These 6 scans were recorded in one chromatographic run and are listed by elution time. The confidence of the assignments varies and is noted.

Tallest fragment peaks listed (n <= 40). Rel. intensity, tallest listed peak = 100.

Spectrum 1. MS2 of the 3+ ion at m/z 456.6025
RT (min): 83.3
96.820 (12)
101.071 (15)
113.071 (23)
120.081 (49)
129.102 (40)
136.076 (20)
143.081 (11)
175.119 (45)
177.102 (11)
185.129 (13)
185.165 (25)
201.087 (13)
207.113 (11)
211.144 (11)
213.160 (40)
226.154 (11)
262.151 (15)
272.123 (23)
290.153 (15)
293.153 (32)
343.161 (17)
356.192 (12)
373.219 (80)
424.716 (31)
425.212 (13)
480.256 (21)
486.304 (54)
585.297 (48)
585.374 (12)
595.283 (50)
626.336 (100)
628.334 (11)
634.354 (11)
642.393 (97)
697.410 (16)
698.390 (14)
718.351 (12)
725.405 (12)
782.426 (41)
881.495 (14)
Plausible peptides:
* RQVGGAGVGVLPTR picked at isotope +1 - 0.90
Peak identities: y_1 = 175.12, y_3 = 373.22, y_4 = 486.30, y_5 = 585.37, y_6 = 642.39, b_7 = 626.34, b_8 = 725.41, b_9 = 782.43, b_10 = 881.50, y_3-NH3 = 356.19, a_8 = 697.41, int(VL-CO) = 185.17, int(LP) = 211.14, int(VL) = 213.16, Imm-Q = 101.07

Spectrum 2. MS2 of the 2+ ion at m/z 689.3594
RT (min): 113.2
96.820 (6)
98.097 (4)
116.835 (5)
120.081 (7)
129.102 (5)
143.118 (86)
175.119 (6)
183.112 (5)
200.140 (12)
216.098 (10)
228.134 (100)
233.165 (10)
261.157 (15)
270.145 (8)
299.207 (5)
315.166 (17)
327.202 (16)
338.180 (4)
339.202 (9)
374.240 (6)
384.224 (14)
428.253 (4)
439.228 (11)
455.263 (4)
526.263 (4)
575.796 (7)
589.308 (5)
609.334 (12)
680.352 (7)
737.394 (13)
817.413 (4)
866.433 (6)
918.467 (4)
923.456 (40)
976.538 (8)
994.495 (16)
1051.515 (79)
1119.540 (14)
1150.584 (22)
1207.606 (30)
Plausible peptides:
* (+57.02)-LGVGAGEQGLTYR - 0.85
Peak identities: y_1 = 175.12, y_2 = 338.18, y_3 = 439.23, y_5 = 609.33, y_6 = 737.39, y_7 = 866.43, y_8 = 923.46, y_9 = 994.50, y_10 = 1051.52, y_10(2+) = 526.26, y_11 = 1150.58, y_11(2+) = 575.80, y_12 = 1207.61, b_2 = 228.13, b_3 = 327.20, b_4 = 384.22, b_5 = 455.26, a_1 = 143.12, a_2 = 200.14, a_3 = 299.21, precursor-H2O(2+) = 680.35

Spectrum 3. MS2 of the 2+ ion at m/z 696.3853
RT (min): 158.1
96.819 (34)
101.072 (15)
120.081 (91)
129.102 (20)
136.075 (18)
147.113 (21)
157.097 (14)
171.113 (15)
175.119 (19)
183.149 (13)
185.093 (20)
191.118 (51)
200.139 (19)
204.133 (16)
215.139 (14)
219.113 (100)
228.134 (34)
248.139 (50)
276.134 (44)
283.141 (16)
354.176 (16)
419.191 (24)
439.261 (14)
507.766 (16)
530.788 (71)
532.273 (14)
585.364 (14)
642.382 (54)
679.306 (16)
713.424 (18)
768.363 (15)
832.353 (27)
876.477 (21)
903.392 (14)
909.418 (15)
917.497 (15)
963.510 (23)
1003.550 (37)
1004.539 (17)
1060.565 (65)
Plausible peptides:
* AFLPSYAPIVE(+57.02)K - 0.70
Peak identities: y_1 = 147.11, y_5 = 642.38, y_6 = 713.42, y_7 = 876.48, y_8 = 963.51, y_9 = 1060.57, y_9(2+) = 530.79, b_2 = 219.11, y_1-H2O = 129.10, a_2 = 191.12, int(PS-CO) = 157.10, int(PS) = 185.09, int(PSYA) = 419.19, Imm-F = 120.08, Imm-Y = 136.08

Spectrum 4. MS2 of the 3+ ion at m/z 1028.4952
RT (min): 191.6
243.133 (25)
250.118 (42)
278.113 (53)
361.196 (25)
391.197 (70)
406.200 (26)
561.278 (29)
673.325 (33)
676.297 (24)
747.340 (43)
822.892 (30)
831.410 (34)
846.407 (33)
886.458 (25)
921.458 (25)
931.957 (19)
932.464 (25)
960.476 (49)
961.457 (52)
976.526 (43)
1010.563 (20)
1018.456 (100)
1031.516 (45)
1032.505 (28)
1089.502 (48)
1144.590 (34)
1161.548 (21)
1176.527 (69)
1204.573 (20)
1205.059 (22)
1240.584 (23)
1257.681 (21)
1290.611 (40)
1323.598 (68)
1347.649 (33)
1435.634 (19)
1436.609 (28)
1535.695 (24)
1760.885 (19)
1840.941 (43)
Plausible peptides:
* (+57.02)-GYLLTASGRPETSVDGVFSAGDVADAEWR - 0.55
Peak identities: y_2 = 361.20, y_4 = 561.28, y_5 = 676.30, y_6 = 747.34, y_7 = 846.41, y_9 = 1018.46, y_10 = 1089.50, y_11 = 1176.53, y_12 = 1323.60, y_25(2+) = 1290.61, b_2 = 278.11, b_3 = 391.20, b_9 = 976.53, b_16(2+) = 831.41, b_17 = 1760.89, b_24(2+) = 1204.57, b_16-NH3(2+) = 822.89, a_2 = 250.12

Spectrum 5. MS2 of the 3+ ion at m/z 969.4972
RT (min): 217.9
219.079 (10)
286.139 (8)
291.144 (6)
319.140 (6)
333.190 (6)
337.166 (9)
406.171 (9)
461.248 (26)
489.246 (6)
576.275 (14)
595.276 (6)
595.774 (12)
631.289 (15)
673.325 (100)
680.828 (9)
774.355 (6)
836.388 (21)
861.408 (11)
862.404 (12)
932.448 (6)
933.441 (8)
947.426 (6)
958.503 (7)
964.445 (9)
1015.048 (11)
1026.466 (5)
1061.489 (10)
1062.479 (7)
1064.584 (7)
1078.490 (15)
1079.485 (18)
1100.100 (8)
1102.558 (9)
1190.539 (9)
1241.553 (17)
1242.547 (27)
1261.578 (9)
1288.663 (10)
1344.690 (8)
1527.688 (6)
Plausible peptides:
* AM(+15.99)LEDMAVLTN(+0.98)GQLITEDAGLKLENAK picked at isotope +1 - 0.35
Peak identities: y_12 = 1288.66, y_18(2+) = 958.50, y_19(2+) = 1015.05, y_20(2+) = 1064.58, y_21(2+) = 1100.10, b_2 = 219.08

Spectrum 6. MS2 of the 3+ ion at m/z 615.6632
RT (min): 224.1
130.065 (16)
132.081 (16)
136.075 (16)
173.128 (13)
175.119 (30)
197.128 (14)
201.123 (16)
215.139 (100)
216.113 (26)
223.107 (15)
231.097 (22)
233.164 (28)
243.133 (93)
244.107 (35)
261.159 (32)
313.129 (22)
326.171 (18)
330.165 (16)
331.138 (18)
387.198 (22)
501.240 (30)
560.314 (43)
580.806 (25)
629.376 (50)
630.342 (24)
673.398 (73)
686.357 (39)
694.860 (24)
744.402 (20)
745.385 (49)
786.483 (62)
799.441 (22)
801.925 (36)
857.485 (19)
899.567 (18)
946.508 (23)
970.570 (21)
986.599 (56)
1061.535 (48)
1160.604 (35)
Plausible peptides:
* LELTEVVDFLK(+57.02)NPDR - 0.75
Peak identities: y_1 = 175.12, y_3 = 387.20, y_4 = 501.24, y_5 = 686.36, y_6 = 799.44, y_7 = 946.51, y_8 = 1061.54, y_9 = 1160.60, y_9(2+) = 580.81, y_10(2+) = 630.34, y_11(2+) = 694.86, y_12(2+) = 745.39, y_13(2+) = 801.93, b_2 = 243.13, a_2 = 215.14, int(TE) = 231.10, int(FL-CO) = 233.16, int(FL) = 261.16, int(TEV) = 330.17, int(FLK(+57.02)N) = 560.31

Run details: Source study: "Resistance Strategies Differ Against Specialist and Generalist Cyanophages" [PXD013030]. The sample: organism: Synechococcus; treatment: uninfected. Enzyme: trypsin. Instrument and fragmentation method: Q Exactive, HCD.